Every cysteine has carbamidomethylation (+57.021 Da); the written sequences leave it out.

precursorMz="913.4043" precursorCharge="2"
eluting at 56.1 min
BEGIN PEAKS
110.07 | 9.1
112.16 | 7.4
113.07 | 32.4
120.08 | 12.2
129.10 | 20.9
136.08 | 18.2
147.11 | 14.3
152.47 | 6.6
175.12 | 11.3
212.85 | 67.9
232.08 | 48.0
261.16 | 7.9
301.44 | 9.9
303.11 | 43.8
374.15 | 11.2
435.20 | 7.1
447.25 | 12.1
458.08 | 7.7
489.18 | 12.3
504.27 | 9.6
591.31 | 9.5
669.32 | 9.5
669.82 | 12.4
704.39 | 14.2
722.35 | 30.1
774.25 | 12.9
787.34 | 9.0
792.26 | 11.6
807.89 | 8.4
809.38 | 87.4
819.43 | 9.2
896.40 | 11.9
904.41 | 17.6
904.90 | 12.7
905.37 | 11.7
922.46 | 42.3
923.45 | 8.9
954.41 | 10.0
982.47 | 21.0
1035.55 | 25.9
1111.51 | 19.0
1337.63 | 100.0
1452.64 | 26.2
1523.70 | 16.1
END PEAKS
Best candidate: [+43.0058]-GMAADPEEYDLSELSR
Chance of being right: 85%
Other candidates: another sequence or form (15%)
Modifications: carbamylation on the N-terminus; Calculated mass: 1824.7836 Da; Share of listed intensity explained: 46%; Backbone bonds with an ion: 11 of 15; From protein: P450 (Cytochrome) oxidoreductase b isoform X1 (porb, A0AC58HA80); Residues: 103-118; Taxon: Danio rerio; Observed mass: 1824.794 Da; Order taken from the database: G1-M2, P6-E7, E13-S15
Peak identities: 175.12 is y(1)+, 504.27 is y(4)+, 591.31 is y(5)+, 704.39 is y(6)+, 819.43 is y(7)+, 982.47 is y(8)+, 1111.51 is y(9)+, 1337.63 is y(11)+, 669.32 is y(11)++, 1452.64 is y(12)+, 1523.70 is y(13)+, 232.08 is b(2)+, 303.11 is b(3)+, 374.15 is b(4)+, 489.18 is b(5)+, 904.41 is p-H2O++, 904.90 is p-NH3++, 136.08 is imm Y, 669.82 is y(11)++ 13C

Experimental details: The specimen is from Danio rerio. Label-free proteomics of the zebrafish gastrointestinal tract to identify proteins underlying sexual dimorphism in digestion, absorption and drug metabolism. The sample: material: gastrointestinal tract. Proteolysis: trypsin. Spectra were recorded on Q Exactive HF using HCD fragmentation.